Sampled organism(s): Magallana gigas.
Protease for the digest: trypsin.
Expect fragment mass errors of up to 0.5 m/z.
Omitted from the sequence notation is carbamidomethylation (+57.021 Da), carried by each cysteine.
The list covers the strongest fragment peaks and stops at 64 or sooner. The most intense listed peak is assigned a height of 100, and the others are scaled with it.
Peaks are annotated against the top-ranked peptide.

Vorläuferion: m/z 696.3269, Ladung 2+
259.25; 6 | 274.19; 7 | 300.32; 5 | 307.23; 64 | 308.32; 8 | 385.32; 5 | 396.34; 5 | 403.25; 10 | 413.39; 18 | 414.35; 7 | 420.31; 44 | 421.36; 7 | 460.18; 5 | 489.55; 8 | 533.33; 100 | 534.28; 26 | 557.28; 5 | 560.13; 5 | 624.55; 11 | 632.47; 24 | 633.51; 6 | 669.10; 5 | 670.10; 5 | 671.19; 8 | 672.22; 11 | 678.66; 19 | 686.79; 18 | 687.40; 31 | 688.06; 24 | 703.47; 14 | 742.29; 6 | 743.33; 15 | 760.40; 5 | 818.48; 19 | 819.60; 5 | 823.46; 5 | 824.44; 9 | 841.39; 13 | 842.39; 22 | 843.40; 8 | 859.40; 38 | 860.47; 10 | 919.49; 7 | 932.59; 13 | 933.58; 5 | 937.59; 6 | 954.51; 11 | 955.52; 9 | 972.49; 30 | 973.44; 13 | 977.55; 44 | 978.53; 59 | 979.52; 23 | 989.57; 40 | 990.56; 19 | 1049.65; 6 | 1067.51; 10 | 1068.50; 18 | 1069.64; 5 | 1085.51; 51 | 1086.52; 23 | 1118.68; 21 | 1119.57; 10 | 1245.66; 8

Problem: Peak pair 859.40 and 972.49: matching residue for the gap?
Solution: The two peaks differ by 113.09; this matches leucine or isoleucine (L/I), residue mass 113.08.

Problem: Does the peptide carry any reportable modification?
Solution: No, none.

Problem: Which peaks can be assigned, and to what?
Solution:
  307.23 y2
  420.31 y3
  533.33 y4
  632.47 y5
  703.47 y6
  818.48 y7
  932.59 y8
  989.57 y9
  1118.68 y10
  624.55 y11++
  274.19 b3
  403.25 b4
  460.18 b5
  760.40 b8
  859.40 b9
  972.49 b10
  1085.51 b11
  1245.66 b12
  385.32 b4-H2O
  557.28 b6-NH3
  671.19 b7-H2O
  672.22 b7-NH3
  742.29 b8-H2O
  743.33 b8-NH3
  841.39 b9-H2O
  842.39 b9-NH3
  954.51 b10-H2O
  1067.51 b11-H2O
  1068.50 b11-NH3
  687.40 parent-H2O++
  421.36 y3 iso1
  534.28 y4 iso1
  633.51 y5 iso1
  819.60 y7 iso1
  843.40 b9-NH3 iso1
  860.47 b9 iso1
  933.58 y8 iso1
  973.44 b10 iso1
  990.56 y9 iso1
  1069.64 b11-NH3 iso1
  1086.52 b11 iso1
  1119.57 y10 iso1

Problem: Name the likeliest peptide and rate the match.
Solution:
#1 SGEEGNDAVLICK	99%